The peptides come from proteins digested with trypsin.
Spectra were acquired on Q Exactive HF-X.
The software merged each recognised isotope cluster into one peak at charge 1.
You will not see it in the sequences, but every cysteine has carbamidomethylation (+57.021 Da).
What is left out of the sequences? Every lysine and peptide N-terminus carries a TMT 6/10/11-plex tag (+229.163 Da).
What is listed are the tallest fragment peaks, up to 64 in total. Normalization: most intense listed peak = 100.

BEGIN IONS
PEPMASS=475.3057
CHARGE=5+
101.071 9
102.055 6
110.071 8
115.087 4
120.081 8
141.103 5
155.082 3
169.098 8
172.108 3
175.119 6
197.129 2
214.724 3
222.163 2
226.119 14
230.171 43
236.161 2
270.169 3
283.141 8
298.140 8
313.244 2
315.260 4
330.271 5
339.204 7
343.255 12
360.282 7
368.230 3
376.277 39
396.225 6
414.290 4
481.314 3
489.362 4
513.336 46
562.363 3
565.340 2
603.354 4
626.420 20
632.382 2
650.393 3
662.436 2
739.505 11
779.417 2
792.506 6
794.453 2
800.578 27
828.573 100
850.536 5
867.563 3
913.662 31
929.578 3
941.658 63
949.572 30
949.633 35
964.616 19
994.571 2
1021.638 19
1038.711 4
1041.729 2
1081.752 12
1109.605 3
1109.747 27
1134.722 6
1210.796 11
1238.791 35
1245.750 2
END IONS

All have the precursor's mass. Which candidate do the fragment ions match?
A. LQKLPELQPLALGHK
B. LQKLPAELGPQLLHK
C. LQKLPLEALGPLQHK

LQKLPAELGPQLLHK, labeled B. Matches (b and y ions) = 8 for A, 15 for B and 7 for C.

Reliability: confident
Labelled peaks:
mz,ion
101.07,immonium Q
102.06,immonium E
110.07,immonium H
141.10,int PA-28
155.08,int GP
169.10,int PA
226.12,int PQ
230.17,cleaved tag
283.14,int GPQ
298.14,int PAE
315.26,a1
339.20,int PQL
343.26,b1
376.28,y1
396.23,int LGPQ
513.34,y2
626.42,y3
632.38,y9^2
739.51,y4
800.58,a3
828.57,b3
850.54,y5-17
867.56,y5
913.66,a4
941.66,b4
964.62,y6
1021.64,y7
1038.71,b5
1081.75,a6
1109.75,b6
1134.72,y8
1210.80,a7
1238.79,b7
1245.75,y9-18